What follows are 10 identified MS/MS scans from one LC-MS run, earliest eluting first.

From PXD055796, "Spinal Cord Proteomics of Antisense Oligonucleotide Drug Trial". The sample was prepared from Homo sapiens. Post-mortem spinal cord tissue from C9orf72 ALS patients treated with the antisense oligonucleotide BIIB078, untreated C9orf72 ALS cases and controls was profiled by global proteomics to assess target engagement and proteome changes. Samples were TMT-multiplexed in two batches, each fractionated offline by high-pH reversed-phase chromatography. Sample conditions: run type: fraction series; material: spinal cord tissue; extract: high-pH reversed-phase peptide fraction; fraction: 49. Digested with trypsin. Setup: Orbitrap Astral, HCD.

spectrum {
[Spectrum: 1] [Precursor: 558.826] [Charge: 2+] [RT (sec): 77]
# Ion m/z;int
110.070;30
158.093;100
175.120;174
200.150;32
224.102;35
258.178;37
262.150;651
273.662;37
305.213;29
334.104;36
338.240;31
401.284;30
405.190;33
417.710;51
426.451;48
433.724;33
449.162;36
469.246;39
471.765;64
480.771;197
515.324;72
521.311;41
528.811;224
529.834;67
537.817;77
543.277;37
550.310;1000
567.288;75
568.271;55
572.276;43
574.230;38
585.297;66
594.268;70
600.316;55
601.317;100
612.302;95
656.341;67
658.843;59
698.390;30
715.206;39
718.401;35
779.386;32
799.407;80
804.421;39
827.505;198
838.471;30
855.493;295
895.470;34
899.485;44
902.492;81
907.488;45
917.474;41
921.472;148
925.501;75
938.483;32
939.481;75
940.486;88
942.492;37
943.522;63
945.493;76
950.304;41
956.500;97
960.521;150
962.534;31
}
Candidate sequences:
1) [+304.2071]-RAPPESR - 85%
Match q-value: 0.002 | From protein: Thiosulfate sulfurtransferase (TST, Q16762) | Residues: 282-288 | Species: Homo sapiens | Order not shown by the fragments: P3-E5
Ion assignments: 175.120 (y1), 262.150 (y2), 585.297 (y5), 656.341 (y6), 855.493 (b5), 471.765 (b6^2), 158.093 (y1-17), 567.288 (y5-18), 568.271 (y5-17), 515.324 (b2-17), 838.471 (b5-17), 925.501 (b6-17), 827.505 (a5), 550.310 (prec-17^2), 305.213 (tag ion)

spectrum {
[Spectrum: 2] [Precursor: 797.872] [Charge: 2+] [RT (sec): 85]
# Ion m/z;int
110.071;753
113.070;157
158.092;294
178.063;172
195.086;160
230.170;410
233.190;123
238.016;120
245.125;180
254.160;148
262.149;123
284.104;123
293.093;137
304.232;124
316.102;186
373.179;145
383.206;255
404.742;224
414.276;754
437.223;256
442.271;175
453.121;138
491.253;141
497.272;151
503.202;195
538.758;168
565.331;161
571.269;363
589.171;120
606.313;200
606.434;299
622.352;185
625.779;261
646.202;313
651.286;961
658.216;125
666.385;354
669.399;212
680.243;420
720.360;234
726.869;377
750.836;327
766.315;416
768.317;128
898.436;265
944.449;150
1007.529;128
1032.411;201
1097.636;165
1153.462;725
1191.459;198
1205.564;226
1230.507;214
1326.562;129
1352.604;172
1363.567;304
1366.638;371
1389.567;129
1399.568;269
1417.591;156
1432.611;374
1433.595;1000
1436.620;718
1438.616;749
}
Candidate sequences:
1) [+304.2071]-HGGIC[+57.0215]DC[+57.0215]QTSR - 99%
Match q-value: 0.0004 | From protein: Mitochondrial-processing peptidase subunit alpha (PMPCA, Q10713) | Residues: 136-146 | Species: Homo sapiens | Order not shown by the fragments: G2-I4, Q8-T9, S10-R11
Ion assignments: 262.149 (y2), 491.253 (y4), 651.286 (y5), 766.315 (y6), 1153.462 (y10), 442.271 (b1), 669.399 (b4), 944.449 (b6), 158.092 (y1-17), 245.125 (y2-17), 414.276 (a1), 110.071 (immonium H)

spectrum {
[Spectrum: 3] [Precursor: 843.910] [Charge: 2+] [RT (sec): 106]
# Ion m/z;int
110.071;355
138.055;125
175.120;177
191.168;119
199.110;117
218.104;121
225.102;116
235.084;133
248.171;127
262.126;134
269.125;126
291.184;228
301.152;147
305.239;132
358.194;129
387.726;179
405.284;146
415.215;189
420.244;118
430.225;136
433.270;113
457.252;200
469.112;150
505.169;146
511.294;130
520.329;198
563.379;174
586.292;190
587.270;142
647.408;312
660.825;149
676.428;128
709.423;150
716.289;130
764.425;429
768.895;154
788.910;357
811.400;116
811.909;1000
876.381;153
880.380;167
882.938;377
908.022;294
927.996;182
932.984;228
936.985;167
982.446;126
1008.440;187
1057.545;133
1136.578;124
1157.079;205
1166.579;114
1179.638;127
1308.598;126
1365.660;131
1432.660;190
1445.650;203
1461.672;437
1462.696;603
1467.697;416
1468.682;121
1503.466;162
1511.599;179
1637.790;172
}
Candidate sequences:
1) [+304.2071]-QLTC[+57.0215]TEEM[+15.9949]AQR - 90%
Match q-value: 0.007 | From protein: Na(+)/H(+) exchange regulatory cofactor NHE-RF2 (NHERF2, Q15599) | Residues: 100-110 | Species: Homo sapiens | Order not shown by the fragments: L2-T3, T5-E7, M8-Q10
Ion assignments: 175.120 (y1), 880.380 (y7), 433.270 (b1), 647.408 (b3), 1166.579 (b7), 457.252 (y4-64), 405.284 (a1), 811.909 (prec-64^2)

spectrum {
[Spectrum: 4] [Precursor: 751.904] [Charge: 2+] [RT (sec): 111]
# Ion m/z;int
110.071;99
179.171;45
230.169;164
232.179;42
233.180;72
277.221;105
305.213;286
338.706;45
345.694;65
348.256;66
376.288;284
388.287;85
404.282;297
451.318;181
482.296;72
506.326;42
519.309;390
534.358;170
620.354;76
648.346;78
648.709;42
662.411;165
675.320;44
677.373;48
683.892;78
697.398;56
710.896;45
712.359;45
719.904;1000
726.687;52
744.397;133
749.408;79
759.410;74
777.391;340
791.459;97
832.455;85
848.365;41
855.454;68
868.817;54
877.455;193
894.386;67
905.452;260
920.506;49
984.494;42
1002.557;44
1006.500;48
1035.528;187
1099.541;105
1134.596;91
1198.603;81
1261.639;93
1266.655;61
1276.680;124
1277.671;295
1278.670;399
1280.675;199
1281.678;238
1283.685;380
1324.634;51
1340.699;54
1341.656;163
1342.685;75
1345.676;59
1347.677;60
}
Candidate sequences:
1) [+304.2071]-VDEEQM[+15.9949]K[+304.2071] - 99%
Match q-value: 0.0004 | From protein: X-ray repair cross-complementing protein 5 (XRCC5, P13010) | Residues: 326-332 | Species: Homo sapiens | Order not shown by the fragments: none
Ion assignments: 451.318 (y1), 855.454 (y4), 984.494 (y5), 1099.541 (y6), 404.282 (b1), 519.309 (b2), 648.346 (b3), 777.391 (b4), 905.452 (b5), 534.358 (y2-64), 662.411 (y3-64), 791.459 (y4-64), 1035.528 (y6-64), 376.288 (a1), 620.354 (a3), 877.455 (a5), 719.904 (prec-64^2), 305.213 (tag ion)

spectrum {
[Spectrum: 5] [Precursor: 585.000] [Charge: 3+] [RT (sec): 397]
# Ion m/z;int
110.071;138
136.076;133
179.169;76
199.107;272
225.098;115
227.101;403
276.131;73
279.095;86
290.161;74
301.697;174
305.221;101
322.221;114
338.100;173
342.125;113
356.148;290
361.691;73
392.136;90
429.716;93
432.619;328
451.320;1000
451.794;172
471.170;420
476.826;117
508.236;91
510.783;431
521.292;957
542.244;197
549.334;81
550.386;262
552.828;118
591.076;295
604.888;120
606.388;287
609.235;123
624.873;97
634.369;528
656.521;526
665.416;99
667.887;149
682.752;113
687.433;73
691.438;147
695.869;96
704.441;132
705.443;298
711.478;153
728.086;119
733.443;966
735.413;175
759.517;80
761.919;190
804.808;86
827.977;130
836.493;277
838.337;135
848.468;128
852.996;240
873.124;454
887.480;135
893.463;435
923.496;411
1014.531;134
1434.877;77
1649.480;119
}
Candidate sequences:
1) [+304.2071]-TDLVPEEDVK[+304.2071] - 99%
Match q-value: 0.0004 | Order not shown by the fragments: T1-D2
Ion assignments: 451.320 (y1), 550.386 (y2), 665.416 (y3), 923.496 (y5), 510.783 (y6^2), 521.292 (b2), 634.369 (b3), 733.443 (b4), 606.388 (a3), 705.443 (a4), 356.148 (internal-PEE), 471.170 (internal-PEED)

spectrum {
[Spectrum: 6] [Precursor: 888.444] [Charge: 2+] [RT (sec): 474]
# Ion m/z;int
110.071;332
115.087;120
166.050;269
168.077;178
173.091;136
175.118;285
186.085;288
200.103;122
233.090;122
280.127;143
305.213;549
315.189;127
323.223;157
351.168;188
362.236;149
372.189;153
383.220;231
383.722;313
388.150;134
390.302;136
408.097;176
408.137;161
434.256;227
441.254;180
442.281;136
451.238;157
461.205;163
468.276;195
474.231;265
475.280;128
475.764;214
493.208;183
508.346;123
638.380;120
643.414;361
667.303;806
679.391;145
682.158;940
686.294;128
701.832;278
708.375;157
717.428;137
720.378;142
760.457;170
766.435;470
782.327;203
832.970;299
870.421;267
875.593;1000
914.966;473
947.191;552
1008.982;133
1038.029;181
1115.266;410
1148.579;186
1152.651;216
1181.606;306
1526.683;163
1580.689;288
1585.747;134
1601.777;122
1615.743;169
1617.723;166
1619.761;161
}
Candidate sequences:
1) [+304.2071]-YLGQLDDSEFER - 90%
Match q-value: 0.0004 | From protein: Protein GUCD1 (GUCD1, Q96NT3) | Residues: 44-55 | Species: Homo sapiens | Order not shown by the fragments: L2-G3, L5-D6, S8-E11
Ion assignments: 175.118 (y1), 667.303 (y5), 782.327 (y6), 468.276 (b1), 638.380 (b3), 766.435 (b4), 1601.777 (b11), 305.213 (tag ion)

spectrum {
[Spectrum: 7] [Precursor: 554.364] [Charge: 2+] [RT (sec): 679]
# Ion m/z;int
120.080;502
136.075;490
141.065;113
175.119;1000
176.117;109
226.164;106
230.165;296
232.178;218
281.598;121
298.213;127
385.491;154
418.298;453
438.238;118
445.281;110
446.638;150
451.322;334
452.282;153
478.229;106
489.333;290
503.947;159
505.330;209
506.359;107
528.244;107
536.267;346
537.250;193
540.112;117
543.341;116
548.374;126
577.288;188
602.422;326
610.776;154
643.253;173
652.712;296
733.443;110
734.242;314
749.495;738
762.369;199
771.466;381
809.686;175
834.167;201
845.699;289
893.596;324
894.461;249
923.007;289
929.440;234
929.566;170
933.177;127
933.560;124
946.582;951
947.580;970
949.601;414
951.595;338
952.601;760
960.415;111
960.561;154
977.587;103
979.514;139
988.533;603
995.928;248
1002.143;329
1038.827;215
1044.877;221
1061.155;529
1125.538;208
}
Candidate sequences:
1) [+304.2071]-LALFLAR - 95%
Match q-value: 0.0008 | Order not shown by the fragments: L5-A6
Ion assignments: 175.119 (y1), 418.298 (b1), 489.333 (b2), 602.422 (b3), 749.495 (b4), 120.080 (immonium F)

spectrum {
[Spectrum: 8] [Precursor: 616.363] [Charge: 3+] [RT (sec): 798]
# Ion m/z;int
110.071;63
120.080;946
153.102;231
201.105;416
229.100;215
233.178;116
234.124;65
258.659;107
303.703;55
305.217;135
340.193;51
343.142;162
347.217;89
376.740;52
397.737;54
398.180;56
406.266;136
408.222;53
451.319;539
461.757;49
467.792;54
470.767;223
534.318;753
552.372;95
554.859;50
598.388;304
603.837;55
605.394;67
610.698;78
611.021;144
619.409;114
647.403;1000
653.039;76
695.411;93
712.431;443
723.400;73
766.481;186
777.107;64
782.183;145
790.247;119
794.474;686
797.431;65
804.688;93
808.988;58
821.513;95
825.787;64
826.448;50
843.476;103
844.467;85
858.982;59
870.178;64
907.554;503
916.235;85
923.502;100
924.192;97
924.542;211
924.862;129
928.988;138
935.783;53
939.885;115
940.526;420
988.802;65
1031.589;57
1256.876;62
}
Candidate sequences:
1) [+304.2071]-TQIFLPMNFK[+304.2071] - 99%
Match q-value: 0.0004 | From protein: Ecto-ADP-ribosyltransferase 3 (ART3, Q13508) | Residues: 82-91 | Species: Homo sapiens | Order not shown by the fragments: none
Ion assignments: 451.319 (y1), 598.388 (y2), 712.431 (y3), 843.476 (y4), 940.526 (y5), 470.767 (y5^2), 406.266 (b1), 534.318 (b2), 647.403 (b3), 794.474 (b4), 907.554 (b5), 695.411 (y3-17), 826.448 (y4-17), 923.502 (y5-17), 619.409 (a3), 766.481 (a4), 201.105 (internal-PM-28), 229.100 (internal-PM), 343.142 (internal-PMN), 120.080 (immonium F), 305.217 (tag ion)

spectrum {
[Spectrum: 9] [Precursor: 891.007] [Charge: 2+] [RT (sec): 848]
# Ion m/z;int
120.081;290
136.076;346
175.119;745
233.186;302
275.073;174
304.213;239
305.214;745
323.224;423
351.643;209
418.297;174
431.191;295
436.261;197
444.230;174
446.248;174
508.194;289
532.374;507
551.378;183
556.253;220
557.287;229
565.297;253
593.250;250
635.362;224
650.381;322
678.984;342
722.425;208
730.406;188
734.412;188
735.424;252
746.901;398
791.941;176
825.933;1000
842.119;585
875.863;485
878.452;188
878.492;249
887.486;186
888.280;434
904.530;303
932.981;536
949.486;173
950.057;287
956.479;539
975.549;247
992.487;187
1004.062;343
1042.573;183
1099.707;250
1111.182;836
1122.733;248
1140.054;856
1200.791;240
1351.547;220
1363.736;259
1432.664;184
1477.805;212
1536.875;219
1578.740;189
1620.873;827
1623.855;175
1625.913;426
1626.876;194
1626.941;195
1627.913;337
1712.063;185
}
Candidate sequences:
1) [+304.2071]-LGC[+57.0215]VVAFLNTNIR - 90%
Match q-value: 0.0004 | From protein: Long-chain fatty acid transport protein 6 (SLC27A6, Q9Y2P4) | Residues: 128-140 | Species: Homo sapiens | Order not shown by the fragments: G2-C3, V5-A6, F7-I12
Ion assignments: 175.119 (y1), 1363.736 (y12), 418.297 (b1), 635.362 (b3), 734.412 (b4), 904.530 (b6), 120.081 (immonium F), 305.214 (tag ion)

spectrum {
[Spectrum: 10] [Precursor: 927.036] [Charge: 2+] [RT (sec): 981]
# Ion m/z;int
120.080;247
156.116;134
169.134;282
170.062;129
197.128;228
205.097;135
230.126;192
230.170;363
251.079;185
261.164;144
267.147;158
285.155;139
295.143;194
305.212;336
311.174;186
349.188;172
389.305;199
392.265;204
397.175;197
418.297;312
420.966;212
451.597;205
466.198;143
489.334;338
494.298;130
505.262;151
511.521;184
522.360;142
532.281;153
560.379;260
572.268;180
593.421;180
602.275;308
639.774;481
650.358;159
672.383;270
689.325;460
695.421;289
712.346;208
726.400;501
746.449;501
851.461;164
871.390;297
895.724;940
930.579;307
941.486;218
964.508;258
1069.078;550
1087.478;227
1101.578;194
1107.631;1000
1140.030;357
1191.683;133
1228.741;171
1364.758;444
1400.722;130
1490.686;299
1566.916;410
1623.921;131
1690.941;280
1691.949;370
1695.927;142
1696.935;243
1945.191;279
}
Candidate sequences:
1) [+304.2071]-IAAWPVSEFFLIR - 90%
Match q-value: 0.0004 | From protein: Dolichyldiphosphatase 1 (DOLPP1, Q86YN1) | Residues: 194-206 | Species: Homo sapiens | Order not shown by the fragments: A3-W4, P5-E8, F9-R13
Ion assignments: 695.421 (y5), 418.297 (b1), 489.334 (b2), 746.449 (b4), 120.080 (immonium F), 305.212 (tag ion)